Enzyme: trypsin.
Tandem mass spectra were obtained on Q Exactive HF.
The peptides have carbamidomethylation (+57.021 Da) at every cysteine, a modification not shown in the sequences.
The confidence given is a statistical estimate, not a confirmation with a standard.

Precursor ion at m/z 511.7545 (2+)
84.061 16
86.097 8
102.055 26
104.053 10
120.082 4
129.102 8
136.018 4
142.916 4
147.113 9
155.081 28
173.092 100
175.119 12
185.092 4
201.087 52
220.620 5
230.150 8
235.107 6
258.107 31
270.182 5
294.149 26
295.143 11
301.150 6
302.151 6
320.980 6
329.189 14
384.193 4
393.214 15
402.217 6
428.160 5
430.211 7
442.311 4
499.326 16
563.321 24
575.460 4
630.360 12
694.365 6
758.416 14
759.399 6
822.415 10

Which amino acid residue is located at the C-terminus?
Residue: lysine (K).

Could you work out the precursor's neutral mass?
1021.494 Da, from (m/z − 1.00728) × 2.

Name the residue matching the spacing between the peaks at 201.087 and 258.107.
gap=57.020; residue=glycine (G); residue mass=57.021

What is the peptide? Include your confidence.
AEGAMGLVM[Oxidation]K
ID confidence: confident

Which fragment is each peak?
147.113 -> y1 | 294.149 -> y2 | 393.214 -> y3 | 563.321 -> y5 | 694.365 -> y6 | 822.415 -> y8 | 201.087 -> b2 | 258.107 -> b3 | 129.102 -> y1-H2O | 230.150 -> y2-CH4SO | 499.326 -> y5-CH4SO | 630.360 -> y6-CH4SO | 173.092 -> a2 | 270.182 -> GLV internal | 302.151 -> MGL internal | 86.097 -> imm(L/I) | 102.055 -> imm(E) | 104.053 -> imm(M)

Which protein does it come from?
PTS system glucose-specific EIICBA component (exp5, P35595), residues 517 to 526.

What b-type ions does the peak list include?
b2 and b3.

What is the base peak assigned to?
m/z 173.092 is due to a2, that is, the first 2 residues (AE), charge 1+, minus CO.

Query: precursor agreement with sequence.
Theoretical m/z 511.7541; mass error +0.8 ppm.